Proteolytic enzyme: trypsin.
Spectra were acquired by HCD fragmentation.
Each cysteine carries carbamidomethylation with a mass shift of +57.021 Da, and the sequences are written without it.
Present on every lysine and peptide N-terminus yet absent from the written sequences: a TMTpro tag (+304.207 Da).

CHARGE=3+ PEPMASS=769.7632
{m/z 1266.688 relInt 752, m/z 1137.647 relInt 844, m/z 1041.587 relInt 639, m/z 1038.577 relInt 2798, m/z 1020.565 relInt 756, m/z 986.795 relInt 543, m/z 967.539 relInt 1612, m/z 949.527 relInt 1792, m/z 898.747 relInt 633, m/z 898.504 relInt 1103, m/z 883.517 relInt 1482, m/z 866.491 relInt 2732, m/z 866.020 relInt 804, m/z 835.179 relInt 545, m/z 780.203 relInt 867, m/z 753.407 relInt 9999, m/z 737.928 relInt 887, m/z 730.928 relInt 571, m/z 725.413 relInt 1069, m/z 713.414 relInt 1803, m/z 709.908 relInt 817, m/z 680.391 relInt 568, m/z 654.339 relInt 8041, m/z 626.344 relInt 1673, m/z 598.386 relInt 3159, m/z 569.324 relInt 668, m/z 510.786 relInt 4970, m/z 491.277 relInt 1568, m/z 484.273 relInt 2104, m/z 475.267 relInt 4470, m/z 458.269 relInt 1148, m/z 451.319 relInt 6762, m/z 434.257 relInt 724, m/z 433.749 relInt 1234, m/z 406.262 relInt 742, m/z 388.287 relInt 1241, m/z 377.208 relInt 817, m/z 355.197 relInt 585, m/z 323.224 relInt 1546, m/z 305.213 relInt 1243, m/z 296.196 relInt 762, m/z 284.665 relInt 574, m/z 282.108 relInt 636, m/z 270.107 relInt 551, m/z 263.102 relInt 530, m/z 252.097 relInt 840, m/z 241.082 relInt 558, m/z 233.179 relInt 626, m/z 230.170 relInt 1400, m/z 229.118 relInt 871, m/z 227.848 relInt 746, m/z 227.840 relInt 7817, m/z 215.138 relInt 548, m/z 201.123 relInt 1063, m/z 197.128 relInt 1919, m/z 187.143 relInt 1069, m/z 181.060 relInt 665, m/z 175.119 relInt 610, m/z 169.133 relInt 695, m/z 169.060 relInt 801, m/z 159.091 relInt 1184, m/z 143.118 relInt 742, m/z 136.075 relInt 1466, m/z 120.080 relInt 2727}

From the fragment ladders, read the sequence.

Converting the precursor at m/z 769.7632 (3+) to neutral mass gives 2306.268 Da.

y-ion ladder, read starting at the C-terminus, from H2O plus a proton (19.018):
y1 451.319: +432.301 = K(+304.21)
y2 598.386: +147.067 = F
y3 713.414: +115.028 = D
y5 883.517: +170.103 = a gap that may be A + V, or G + L/I (this step gives no order)
y7 1041.587: +158.070 = a gap that may be A + S, or G + T (this step gives no order)
From the final y ion to the full peptide (MH+): 1265.69 = a gap, not read here

b-ion series, N-terminus onward, starting at 1.007 (a proton):
b1 434.257: +433.250 = E with the terminal +304.21
b2 491.277: +57.020 = G
b3 654.339: +163.062 = Y
b4 753.407: +99.068 = V
b5 866.491: +113.084 = L/I
b6 967.539: +101.048 = T
b7 1038.577: +71.038 = A
b8 1137.647: +99.070 = V
b9 1266.688: +129.041 = E

The steps fix EGYVLTAVE<gap 158.070><gap 170.103>DFK, where a mass stands for residues that they leave open. L stands for leucine or isoleucine, which have the same mass.

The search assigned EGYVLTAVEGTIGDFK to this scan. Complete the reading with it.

158.070 = GT (calculated 158.069)
170.103 = IG (calculated 170.106)
The peptide's calculated mass is 2306.266 Da.

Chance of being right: 99%
What each peak is:
m/z 120.080: immonium F
m/z 136.075: immonium Y
m/z 187.143: internal LT-CO
m/z 197.128: internal LT-H2O
m/z 201.123: internal VE-CO
m/z 215.138: internal LT
m/z 229.118: internal VE
m/z 263.102: internal DF
m/z 305.213: cleaved tag
m/z 377.208: y_4-NH3++
m/z 406.262: a_1
m/z 433.749: y_5-NH3++
m/z 434.257: b_1
m/z 451.319: y_1
m/z 484.273: y_6-NH3++
m/z 491.277: b_2
m/z 598.386: y_2
m/z 626.344: a_3
m/z 654.339: b_3
m/z 713.414: y_3
m/z 725.413: a_4
m/z 753.407: b_4
m/z 866.491: b_5
m/z 883.517: y_5
m/z 949.527: b_6-H2O
m/z 967.539: b_6
m/z 1020.565: b_7-H2O
m/z 1038.577: b_7
m/z 1041.587: y_7
m/z 1137.647: b_8
m/z 1266.688: b_9